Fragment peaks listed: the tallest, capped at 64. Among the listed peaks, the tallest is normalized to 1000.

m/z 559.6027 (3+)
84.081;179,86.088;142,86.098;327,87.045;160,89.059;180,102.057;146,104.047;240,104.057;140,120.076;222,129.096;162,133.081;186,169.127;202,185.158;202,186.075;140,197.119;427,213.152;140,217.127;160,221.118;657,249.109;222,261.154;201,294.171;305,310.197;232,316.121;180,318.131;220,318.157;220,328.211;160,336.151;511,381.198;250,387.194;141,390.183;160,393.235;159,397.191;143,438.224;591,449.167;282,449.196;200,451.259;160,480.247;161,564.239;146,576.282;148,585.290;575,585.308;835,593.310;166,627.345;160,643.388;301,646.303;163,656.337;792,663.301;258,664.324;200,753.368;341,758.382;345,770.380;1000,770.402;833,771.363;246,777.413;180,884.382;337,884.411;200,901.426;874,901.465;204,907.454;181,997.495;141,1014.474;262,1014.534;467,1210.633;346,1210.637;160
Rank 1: TFSMPVLMNAFGSFK, probability 99%
Mods: none | Formula: C78H117N17O20S2 | Bonds covered: 7 of 14 | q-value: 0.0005 | Measured neutral mass: 1675.786 Da
Peak annotations: y5 = 585.31, y6 = 656.34, y7 = 770.38, y8 = 901.43, y11 = 1210.63, b3 = 336.15, b5 = 564.24, b8 = 907.45, y7-NH3 = 753.37, y8-NH3 = 884.41, y9-NH3 = 997.50, b7-H2O = 758.38, K-NH3 immonium = 84.08, L/I immonium = 86.10

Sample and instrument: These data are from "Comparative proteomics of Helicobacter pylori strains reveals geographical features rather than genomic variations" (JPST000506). Sample details: organism: Helicobacter pylori. Proteins were cut into peptides with trypsin.